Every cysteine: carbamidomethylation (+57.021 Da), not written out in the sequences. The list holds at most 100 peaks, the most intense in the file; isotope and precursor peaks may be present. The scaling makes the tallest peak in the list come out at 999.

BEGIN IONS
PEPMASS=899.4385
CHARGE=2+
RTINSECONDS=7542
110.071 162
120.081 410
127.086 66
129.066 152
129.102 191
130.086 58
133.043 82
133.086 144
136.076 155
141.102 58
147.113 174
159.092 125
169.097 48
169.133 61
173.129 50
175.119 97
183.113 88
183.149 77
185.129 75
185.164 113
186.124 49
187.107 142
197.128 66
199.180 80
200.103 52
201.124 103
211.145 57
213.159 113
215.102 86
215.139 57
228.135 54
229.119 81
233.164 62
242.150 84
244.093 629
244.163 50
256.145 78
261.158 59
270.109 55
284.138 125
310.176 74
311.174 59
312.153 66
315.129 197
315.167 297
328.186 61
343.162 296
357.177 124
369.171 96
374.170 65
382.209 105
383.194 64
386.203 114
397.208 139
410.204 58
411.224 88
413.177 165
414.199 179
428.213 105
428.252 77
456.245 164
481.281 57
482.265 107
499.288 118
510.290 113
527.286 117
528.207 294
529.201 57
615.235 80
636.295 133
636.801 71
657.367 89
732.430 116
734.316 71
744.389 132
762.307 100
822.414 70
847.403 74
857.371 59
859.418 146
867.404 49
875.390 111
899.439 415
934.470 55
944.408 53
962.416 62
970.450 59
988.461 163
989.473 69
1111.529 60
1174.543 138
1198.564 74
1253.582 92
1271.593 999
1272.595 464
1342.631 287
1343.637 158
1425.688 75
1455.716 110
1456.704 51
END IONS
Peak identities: 120.081 Imm-F, 129.066 b2, 129.102 y1-18, 130.086 y1-17, 136.076 Imm-Y, 141.102 internal-AP-28, 147.113 y1, 159.092 Imm-W, 169.097 internal-AP, 173.129 internal-LS-28, 183.113 internal-LS-18, 185.129 internal-LA, 185.164 internal-VL-28, 187.107 internal-DV-28, 201.124 internal-LS, 213.159 internal-VL, 215.102 internal-DV, 233.164 internal-FL-28, 244.093 b3, 256.145 internal-PW-28, 261.158 internal-FL, 284.138 internal-PW, 310.176 y2, 315.167 a4, 328.186 internal-DVL, 343.162 b4, 397.208 y3, 428.252 a5, 456.245 b5, 499.288 a6, 510.290 y4, 527.286 b6, 528.207 internal-PWED, 636.295 y10^2, 636.801 y10^2 iso1, 744.389 y6, 762.307 internal-PWEDSF, 859.418 y7, 899.439 p^2, 970.450 y8-18, 988.461 y8, 1174.543 y9, 1253.582 y10-18, 1271.593 y10, 1272.595 y10 iso1, 1342.631 y11, 1343.637 y11 iso1, 1455.716 y12
Best candidate: GADVLAPWEDSFLSYK, 0.99
Modifications: none | Formula: C84H120N18O26 | Calculated monoisotopic mass: 1796.8621 Da | Share of listed intensity explained: 66% | Cleavages seen: 13 of 15 | Protein: Protein prune homolog 2 (Prune2, Q52KR3) | Taxon: Mus musculus | Neutral mass: 1796.862 Da | Order not shown by the fragments: G1-A2, S11-F12

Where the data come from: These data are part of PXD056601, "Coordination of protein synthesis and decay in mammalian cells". The biological source of the sample is Mus musculus. The protease here was trypsin. MS instrument: Orbitrap Exploris 480 | fragmentation: HCD.